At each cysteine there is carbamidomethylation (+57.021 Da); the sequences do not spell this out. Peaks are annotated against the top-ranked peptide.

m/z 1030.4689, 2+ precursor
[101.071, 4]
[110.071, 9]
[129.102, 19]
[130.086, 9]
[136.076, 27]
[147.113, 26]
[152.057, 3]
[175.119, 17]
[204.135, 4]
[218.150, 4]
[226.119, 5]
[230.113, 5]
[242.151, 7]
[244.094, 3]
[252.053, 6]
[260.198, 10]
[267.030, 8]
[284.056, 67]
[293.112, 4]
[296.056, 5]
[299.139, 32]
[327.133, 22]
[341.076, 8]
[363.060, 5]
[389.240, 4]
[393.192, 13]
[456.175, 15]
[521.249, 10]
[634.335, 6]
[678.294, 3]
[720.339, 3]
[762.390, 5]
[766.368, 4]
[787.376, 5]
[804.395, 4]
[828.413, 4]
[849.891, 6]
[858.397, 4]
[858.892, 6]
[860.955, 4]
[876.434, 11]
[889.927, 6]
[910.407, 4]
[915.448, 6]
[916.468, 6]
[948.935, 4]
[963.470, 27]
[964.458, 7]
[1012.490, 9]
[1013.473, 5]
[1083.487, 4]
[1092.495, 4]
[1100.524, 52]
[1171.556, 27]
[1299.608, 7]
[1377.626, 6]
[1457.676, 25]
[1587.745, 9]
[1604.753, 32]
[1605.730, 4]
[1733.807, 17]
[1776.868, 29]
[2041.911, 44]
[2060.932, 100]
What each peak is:
175.119,y1 +R
393.192,y3 +SM
521.249,y4 +Q
634.335,y5 +I
762.390,y6 +Q
876.434,y7 +N
963.470,y8 +S
1100.524,y9 +H
1171.556,y10 +A
1299.608,y11 +Q
1457.676,y13 +GT
1604.753,y14 +F
1733.807,y15 +E
948.935,y16 2+ +Y
327.133,b2 +YY
456.175,b3 +E
1083.487,y9-NH3
720.339,y13-H2O 2+
1587.745,y14-NH3
858.397,y15-H2O 2+
858.892,y15-NH3 2+
299.139,a2
230.113,internal TQ
242.151,internal QI
293.112,internal YE
101.071,Imm-Q
110.071,Imm-H
136.076,Imm-Y
Best match: YYEFGTQAHSNQIQSMR, probability 99%
Molecular formula: C89H130N26O29S
Monoisotopic mass: 2058.9218 Da
Mass error: +0.7 ppm
Intensity explained: 48%
Species: Danio rerio
Neutral mass: 2058.923 Da
Residues the ladder does not order: G5-T6, S15-M16

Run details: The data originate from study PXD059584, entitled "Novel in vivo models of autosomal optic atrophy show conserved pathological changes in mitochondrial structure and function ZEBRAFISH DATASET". Origin (species): Danio rerio. Sample conditions: material: larval heads. Protease used: trypsin. Acquisition instrument: Q Exactive. Fragment peaks have been charge-reduced to 1+ wherever their charge could be determined.